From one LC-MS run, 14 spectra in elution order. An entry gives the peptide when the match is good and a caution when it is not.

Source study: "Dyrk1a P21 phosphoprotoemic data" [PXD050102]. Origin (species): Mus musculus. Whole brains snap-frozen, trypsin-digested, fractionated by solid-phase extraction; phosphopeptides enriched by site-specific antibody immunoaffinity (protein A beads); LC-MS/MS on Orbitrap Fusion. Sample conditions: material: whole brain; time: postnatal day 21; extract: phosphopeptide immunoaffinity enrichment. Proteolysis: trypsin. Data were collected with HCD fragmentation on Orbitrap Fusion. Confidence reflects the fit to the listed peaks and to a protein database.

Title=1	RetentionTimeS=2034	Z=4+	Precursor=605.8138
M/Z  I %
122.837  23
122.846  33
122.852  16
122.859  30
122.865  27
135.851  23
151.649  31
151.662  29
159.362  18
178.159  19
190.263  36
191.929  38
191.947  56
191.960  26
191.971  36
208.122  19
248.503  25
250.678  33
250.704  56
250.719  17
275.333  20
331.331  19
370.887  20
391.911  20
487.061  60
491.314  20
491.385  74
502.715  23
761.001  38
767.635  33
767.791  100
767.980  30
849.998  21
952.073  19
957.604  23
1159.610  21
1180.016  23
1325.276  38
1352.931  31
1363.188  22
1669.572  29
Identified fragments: -
Interpretation: no reliable match
Precursor neutral mass: 2419.226 Da

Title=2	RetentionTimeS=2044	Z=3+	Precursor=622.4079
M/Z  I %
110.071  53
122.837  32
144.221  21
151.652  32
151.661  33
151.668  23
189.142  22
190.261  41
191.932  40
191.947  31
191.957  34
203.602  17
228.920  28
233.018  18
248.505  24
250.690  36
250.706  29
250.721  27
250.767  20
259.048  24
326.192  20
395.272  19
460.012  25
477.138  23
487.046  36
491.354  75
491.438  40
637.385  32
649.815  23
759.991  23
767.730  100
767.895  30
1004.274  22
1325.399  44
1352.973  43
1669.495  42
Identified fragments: -
Interpretation: no peptide assigned
Precursor neutral mass: 1864.202 Da

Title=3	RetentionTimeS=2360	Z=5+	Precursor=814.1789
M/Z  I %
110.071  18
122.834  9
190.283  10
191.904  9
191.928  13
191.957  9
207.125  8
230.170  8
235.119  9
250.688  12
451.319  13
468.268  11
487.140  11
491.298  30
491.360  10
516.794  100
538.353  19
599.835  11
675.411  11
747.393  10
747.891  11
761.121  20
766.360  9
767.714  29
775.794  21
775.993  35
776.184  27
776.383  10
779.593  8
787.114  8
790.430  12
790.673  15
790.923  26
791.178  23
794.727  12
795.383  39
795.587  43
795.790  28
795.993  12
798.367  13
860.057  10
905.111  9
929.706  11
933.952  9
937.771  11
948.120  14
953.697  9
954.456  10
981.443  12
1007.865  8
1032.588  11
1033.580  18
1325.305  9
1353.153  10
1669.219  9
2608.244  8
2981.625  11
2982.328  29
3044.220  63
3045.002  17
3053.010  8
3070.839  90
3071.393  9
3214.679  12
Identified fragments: -
Interpretation: unassigned
Precursor neutral mass: 4065.858 Da

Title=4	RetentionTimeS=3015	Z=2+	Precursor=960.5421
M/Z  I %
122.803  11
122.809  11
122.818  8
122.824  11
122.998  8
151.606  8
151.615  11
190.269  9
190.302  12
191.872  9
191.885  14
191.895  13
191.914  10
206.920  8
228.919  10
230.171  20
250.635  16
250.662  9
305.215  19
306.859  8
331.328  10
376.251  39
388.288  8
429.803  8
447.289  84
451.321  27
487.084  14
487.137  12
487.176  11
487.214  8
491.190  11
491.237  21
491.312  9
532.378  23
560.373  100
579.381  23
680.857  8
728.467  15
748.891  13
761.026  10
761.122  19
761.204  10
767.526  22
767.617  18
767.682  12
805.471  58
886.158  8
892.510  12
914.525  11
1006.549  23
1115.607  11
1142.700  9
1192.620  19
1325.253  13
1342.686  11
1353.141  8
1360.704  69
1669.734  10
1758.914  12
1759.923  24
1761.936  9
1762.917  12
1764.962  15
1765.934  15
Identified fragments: 451.321 y1 +K[TMTpro], 579.381 y3 +GA, 805.471 y5 +PE, 892.510 y6 +S, 1006.549 y8 +GG, 1192.620 y10 +GE, 1360.704 y12 +PA, 680.857 y12^2+, 376.251 b1 +[TMTpro]-A, 447.289 b2 +A, 560.373 b3 +L, 728.467 b5 +PA, 914.525 b7 +GE, 1115.607 b10 +GGS, 1342.686 y12-H2O, 532.378 a3, 305.215 cleaved tag
Interpretation: [TMTpro]-AALPAGEGGSPEGAK[TMTpro] (99%)
Precursor error: +4.5 ppm | Bonds covered: 9 of 14 | Precursor neutral mass: 1919.070 Da

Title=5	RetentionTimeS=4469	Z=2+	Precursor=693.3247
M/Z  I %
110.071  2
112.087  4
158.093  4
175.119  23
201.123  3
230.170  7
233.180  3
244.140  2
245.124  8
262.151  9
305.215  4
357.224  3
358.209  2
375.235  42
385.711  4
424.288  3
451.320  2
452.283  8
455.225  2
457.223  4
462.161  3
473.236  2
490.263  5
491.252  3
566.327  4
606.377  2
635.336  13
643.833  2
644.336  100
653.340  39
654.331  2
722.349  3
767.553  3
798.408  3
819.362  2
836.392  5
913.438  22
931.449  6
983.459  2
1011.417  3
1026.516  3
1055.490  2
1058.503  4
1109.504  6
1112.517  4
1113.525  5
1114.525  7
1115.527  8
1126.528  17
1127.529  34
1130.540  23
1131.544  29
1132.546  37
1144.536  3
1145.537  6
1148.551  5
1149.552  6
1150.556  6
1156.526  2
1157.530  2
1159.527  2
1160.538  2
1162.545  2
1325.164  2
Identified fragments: 175.119 y1 +R, 262.151 y2 +S, 375.235 y3 +I, 490.263 y4 +D, 452.283 b1 +[TMTpro]-F, 566.327 b2 +N, 1011.417 b5 +S[Phospho]YD, 158.093 y1-NH3, 244.140 y2-H2O, 245.124 y2-NH3, 357.224 y3-H2O, 358.209 y3-NH3, 473.236 y4-NH3, 722.349 y6-H3PO4, 836.392 y7-H3PO4, 798.408 b4-H3PO4, 913.438 b5-H3PO4, 1026.516 b6-H3PO4, 424.288 a1, 644.336 p-H3PO4^2+, 201.123 IS internal, 112.087 imm R-NH3, 305.215 cleaved tag
Interpretation: [TMTpro]-FNS[Phospho]YDISR (99%)
Precursor error: -0.0 ppm | Bonds covered: 6 of 7 | Source protein: DENN domain-containing protein 5A (Dennd5a, Q6PAL8) | Precursor neutral mass: 1384.635 Da

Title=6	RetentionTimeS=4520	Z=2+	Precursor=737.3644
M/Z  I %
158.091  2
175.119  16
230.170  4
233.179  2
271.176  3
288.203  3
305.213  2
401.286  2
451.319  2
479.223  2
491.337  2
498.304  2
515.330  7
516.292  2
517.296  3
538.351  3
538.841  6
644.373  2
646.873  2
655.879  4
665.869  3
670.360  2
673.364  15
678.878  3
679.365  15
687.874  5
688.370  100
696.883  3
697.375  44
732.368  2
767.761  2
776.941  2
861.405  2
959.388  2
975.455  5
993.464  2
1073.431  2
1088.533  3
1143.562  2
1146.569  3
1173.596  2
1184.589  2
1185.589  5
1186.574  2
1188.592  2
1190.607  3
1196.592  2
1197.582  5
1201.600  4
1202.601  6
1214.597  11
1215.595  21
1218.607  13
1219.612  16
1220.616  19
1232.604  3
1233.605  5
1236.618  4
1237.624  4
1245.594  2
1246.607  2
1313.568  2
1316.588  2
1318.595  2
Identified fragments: 175.119 y1 +R, 288.203 y2 +L, 401.286 y3 +I, 515.330 y4 +N, 959.388 b5, 1073.431 b6 +N, 158.091 y1-NH3, 271.176 y2-NH3, 498.304 y4-NH3, 975.455 b6-H3PO4, 688.370 p-H3PO4^2+, 305.213 cleaved tag
Interpretation: [TMTpro]-S[Phospho]NQMNNILR (60%); other (40%)
Precursor neutral mass: 1472.714 Da

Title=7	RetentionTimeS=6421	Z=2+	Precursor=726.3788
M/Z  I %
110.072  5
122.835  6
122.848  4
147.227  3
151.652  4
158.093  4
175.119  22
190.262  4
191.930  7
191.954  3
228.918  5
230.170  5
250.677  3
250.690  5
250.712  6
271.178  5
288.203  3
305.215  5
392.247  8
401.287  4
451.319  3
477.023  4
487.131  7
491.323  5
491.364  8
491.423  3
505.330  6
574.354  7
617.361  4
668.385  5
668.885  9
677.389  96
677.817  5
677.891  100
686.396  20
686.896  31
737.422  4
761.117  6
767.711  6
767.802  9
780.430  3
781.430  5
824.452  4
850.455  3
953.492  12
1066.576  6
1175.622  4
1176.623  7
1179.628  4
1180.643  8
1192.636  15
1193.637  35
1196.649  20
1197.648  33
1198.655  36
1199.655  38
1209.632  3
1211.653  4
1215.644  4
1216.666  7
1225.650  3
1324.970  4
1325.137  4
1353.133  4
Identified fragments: 175.119 y1 +R, 288.203 y2 +L, 401.287 y3 +I, 617.361 y5 +SE, 780.430 y6 +Y, 392.247 b1 +[TMTpro]-S, 505.330 b2 +L, 158.093 y1-NH3, 271.178 y2-NH3, 574.354 b3-H3PO4, 737.422 b4-H3PO4, 824.452 b5-H3PO4, 953.492 b6-H3PO4, 1066.576 b7-H3PO4, 677.389 p-H3PO4^2+, 305.215 cleaved tag, 677.891 p-H3PO4^2+ 13C
Interpretation: [TMTpro]-SLS[Phospho]YSEILR (98%)
Precursor error: +2.5 ppm | Bonds covered: 7 of 8 | Source protein: Engulfment and cell motility protein 2 (Elmo2, Q8BHL5) | Precursor neutral mass: 1450.743 Da

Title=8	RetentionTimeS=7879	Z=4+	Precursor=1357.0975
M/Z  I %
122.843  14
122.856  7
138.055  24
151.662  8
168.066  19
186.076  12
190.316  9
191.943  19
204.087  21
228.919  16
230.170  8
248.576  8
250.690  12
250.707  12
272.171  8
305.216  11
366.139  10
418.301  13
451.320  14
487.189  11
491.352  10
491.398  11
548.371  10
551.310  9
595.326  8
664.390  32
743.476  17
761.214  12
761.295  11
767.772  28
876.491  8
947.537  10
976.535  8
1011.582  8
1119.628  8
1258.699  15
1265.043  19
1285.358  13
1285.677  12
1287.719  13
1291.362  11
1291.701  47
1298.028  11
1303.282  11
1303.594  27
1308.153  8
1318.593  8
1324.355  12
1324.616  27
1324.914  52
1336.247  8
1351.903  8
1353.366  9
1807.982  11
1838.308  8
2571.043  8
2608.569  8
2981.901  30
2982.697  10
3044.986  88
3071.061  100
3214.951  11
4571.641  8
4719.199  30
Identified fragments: -
Interpretation: none found
Precursor neutral mass: 5424.361 Da

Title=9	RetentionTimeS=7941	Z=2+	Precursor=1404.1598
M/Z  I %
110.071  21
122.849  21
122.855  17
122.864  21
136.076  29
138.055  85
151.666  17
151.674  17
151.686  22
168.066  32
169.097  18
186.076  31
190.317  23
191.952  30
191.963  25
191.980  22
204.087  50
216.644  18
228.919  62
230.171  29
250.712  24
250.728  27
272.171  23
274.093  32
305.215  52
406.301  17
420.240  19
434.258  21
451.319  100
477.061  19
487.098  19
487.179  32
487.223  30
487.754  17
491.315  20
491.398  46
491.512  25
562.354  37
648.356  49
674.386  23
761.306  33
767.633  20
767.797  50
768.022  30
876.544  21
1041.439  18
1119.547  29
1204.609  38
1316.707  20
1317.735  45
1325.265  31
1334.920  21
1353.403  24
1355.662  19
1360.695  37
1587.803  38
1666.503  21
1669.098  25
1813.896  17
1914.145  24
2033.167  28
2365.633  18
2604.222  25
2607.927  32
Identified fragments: -
Interpretation: unknown
Precursor neutral mass: 2806.305 Da

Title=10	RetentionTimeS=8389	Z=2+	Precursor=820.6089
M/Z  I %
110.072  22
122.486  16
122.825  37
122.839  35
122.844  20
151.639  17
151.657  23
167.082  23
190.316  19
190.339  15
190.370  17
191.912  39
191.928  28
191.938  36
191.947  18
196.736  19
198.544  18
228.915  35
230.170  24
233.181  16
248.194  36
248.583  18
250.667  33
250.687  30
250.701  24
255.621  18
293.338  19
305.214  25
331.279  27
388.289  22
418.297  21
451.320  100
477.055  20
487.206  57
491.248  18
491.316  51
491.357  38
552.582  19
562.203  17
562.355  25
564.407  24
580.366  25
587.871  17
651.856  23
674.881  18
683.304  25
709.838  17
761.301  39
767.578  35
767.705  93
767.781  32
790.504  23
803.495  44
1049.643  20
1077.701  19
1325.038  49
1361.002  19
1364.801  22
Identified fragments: -
Interpretation: none found
Precursor neutral mass: 1639.203 Da

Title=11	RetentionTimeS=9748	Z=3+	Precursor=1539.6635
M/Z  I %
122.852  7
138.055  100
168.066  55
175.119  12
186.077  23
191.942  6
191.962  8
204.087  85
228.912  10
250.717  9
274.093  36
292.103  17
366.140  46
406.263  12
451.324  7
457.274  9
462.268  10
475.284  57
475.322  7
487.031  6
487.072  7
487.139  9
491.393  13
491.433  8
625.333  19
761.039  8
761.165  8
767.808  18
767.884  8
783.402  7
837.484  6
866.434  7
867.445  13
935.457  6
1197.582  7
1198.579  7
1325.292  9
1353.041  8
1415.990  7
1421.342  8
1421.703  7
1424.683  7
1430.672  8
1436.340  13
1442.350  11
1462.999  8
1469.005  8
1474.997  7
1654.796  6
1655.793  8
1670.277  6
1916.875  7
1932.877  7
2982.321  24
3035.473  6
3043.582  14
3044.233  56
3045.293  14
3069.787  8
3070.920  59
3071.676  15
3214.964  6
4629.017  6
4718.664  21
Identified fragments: -
Interpretation: not identified
Precursor neutral mass: 4615.969 Da

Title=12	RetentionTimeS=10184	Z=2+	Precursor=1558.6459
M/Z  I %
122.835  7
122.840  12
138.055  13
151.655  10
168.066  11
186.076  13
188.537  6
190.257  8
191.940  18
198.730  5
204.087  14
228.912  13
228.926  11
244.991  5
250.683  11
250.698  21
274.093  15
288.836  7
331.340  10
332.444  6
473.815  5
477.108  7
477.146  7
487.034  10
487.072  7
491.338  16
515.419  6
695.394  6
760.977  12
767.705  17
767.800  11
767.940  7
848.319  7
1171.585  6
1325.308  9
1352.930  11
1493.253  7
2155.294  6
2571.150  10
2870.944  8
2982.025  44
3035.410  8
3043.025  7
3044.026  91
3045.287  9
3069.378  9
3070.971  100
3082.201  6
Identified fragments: -
Interpretation: not identified
Precursor neutral mass: 3115.277 Da

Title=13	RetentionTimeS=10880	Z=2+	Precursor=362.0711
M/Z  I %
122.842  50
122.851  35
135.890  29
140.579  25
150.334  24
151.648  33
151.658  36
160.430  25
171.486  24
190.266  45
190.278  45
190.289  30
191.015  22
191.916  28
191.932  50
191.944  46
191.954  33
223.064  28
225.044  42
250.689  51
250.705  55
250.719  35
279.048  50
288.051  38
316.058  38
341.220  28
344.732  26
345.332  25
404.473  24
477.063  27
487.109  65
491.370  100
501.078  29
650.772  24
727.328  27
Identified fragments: -
Interpretation: not identified
Precursor neutral mass: 722.128 Da

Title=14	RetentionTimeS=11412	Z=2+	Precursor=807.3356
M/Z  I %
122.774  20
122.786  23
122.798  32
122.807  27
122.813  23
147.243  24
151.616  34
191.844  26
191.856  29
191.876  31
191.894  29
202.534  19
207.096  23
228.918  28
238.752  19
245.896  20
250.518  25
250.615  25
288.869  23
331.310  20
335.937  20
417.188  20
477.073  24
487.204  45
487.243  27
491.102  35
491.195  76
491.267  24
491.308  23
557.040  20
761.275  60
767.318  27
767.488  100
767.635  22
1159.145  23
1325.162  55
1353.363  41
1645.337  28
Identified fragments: -
Interpretation: unknown
Precursor neutral mass: 1612.657 Da